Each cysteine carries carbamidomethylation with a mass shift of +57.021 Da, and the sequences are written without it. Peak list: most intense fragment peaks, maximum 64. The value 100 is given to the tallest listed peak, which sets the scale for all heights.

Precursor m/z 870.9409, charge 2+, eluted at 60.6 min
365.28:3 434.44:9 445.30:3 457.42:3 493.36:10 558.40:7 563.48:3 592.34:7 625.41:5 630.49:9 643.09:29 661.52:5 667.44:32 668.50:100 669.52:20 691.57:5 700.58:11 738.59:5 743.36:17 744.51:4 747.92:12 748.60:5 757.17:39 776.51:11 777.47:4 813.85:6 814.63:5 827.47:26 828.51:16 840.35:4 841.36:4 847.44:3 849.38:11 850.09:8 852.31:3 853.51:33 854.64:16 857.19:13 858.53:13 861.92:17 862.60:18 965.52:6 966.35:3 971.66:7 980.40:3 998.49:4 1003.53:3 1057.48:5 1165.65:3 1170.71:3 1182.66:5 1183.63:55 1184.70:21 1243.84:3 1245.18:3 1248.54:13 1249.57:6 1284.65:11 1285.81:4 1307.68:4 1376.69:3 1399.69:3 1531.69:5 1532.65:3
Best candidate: LDIDTPDIDIHGPEGK[Label:13C(6)], 0.99
PTMs: a heavy SILAC label on K16; Calculated monoisotopic mass: 1739.8673 Da; Precursor mass error: -0.0 ppm; Matched intensity: 45%; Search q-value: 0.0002; Observed mass: 1739.867 Da; Order taken from the database: L1-D2, P6-D7, G12-E14, G15-K16
Assignments: y11 at 1183.63 | y14²⁺ at 757.17 | y12²⁺ at 643.09 | y11 isotope at 1184.70 | parent-H2O²⁺ at 861.92 | y7 at 743.36 | y8 at 858.53 | b11 at 1248.54 | y14-H2O²⁺ at 747.92 | y12 at 1284.65 | y13²⁺ at 700.58 | y5 at 493.36 | y6 at 630.49 | y11²⁺ at 592.34 | b5 at 558.40 | y9 at 971.66 | b11 isotope at 1249.57 | b14 at 1531.69 | b9 at 998.49 | y8-NH3 at 841.36 | y12 isotope at 1285.81 | y7 isotope at 744.51 | y8-H2O at 840.35 | b9-H2O at 980.40 | y13 at 1399.69 | y11-H2O at 1165.65 | b14 isotope at 1532.65 | b4 at 457.42

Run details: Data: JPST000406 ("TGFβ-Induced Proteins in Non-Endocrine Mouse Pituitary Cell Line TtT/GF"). The sample originates from Mus musculus. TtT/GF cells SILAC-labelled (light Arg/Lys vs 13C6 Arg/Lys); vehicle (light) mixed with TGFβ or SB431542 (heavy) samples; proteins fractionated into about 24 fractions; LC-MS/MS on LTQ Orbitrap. Sample conditions: strain: TtT/GF; material: cultured cells; silac mix: vehicle (light) and SB431542 TGFβ receptor I inhibitor (heavy); fraction: fraction 2. Digestion enzyme: trypsin. Acquisition instrument: LTQ Orbitrap. Fragment masses are of low resolution, good to about 0.5 m/z.